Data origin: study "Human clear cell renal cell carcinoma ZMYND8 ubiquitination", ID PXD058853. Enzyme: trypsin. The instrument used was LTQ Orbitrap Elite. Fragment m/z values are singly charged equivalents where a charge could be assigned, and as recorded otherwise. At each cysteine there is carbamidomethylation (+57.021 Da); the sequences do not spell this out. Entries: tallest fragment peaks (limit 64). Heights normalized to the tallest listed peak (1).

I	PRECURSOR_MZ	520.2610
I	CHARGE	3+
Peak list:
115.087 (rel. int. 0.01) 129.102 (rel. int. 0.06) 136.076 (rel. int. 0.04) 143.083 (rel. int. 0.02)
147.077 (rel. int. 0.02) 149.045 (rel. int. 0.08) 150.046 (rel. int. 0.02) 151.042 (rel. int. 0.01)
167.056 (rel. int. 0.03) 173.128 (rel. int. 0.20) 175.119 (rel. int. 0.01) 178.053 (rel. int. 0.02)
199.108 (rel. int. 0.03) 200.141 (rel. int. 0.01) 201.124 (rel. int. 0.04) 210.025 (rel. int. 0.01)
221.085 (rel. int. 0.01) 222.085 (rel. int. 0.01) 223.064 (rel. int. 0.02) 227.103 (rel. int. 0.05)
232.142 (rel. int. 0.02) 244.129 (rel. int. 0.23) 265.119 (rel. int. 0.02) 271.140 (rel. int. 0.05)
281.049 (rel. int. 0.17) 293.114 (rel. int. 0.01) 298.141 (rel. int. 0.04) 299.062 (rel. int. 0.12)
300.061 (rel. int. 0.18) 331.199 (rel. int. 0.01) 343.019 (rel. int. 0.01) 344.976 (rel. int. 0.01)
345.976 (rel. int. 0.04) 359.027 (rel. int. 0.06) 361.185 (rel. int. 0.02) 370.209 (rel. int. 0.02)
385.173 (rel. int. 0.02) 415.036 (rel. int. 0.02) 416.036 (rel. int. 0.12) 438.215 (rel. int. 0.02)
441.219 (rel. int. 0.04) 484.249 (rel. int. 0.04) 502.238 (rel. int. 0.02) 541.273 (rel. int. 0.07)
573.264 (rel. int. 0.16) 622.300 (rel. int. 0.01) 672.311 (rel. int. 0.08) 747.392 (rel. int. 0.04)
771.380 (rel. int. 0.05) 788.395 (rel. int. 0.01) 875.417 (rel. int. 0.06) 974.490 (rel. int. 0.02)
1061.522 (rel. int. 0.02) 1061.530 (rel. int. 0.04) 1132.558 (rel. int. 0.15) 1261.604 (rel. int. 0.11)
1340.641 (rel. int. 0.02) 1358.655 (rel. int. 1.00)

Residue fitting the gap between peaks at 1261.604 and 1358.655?
A residue mass of 97.053, that of proline (P), matches the observed gap of 97.051.

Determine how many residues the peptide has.
15 residues in total.

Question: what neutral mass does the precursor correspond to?
Using (m/z − 1.00728) × 3, the mass is 1557.761 Da.

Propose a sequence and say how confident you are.
- SLPEASVSSKPDEGR 99%

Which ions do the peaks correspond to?
173.128: a(2)+
175.119: y(1)+
199.108: internal PE-CO
201.124: b(2)+
227.103: internal PE
232.142: y(2)+
298.141: internal PEA
361.185: y(3)+
385.173: internal PEAS
438.215: y(8)++
573.264: y(5)+
622.300: y(12)-H2O++
788.395: y(7)+
875.417: y(8)+
974.490: y(9)+
1061.522: y(10)+
1132.558: y(11)+
1261.604: y(12)+
1340.641: y(13)-H2O+
1358.655: y(13)+

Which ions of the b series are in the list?
b2.

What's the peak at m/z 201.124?
m/z 201.124 represents b(2)+, namely the first 2 residues (SL), charge 1+.

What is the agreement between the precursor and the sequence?
Error -1.5 ppm vs. calculated m/z 520.2618.

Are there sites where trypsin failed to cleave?
No site was missed.